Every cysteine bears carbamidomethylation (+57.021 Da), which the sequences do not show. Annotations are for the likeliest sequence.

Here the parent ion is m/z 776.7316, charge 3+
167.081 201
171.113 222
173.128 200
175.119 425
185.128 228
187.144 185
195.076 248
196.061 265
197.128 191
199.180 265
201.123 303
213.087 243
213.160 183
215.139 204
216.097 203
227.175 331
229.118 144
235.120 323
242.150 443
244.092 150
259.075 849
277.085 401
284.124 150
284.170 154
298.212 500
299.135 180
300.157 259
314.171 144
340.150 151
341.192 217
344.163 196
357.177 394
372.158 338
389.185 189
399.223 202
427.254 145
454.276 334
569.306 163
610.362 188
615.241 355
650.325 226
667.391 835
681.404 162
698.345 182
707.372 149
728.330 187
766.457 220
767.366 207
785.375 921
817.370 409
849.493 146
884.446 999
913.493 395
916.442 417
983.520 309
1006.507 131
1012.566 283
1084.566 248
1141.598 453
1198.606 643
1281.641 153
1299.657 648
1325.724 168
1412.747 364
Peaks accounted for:
171.113: internal AV
173.128: internal TV-CO
185.128: internal IA
187.144: internal LT-CO
197.128: internal LT-H2O
201.123: internal TV
213.087: b2-CH4SO
213.160: internal VL
215.139: internal LT
216.097: internal TGG
229.118: internal DI
242.150: internal LQ
244.092: internal QD
259.075: b2-H2O
277.085: b2
284.170: y2
300.157: internal DIA
341.192: y3
357.177: internal LQD
372.158: b3-H2O
389.185: internal M[+15.9949]LQ
399.223: internal DIAV
454.276: y4
569.306: y5
615.241: b5-H2O
650.325: y13(2+)
698.345: y6
728.330: b6-H2O
767.366: y7-H2O
785.375: y7
817.370: b7
884.446: y8
916.442: b8
983.520: y9
1084.566: y10
1141.598: y11
1198.606: y12
1281.641: y13-H2O
1299.657: y13
1412.747: y14
Likeliest peptide: EM[+15.9949]LQDIAVLTGGTVVSEDLGHK [99%]
PTMs: oxidation on M2
Bonds covered: 15 of 21
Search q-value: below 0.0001
From protein: Chaperonin GroEL 1 (groEL1, Q1D3Y5)
Residues: 287-308
Measured neutral mass: 2327.173 Da
Order not shown by the fragments: E1-M2, L3-A7, H21-K22

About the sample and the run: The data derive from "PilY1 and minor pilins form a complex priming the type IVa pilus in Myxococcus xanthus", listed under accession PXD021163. Origin (species): Myxococcus xanthus DK 1622. Sample conditions: strain: DK1622 derivative. Digested with trypsin. Instrument: Q Exactive.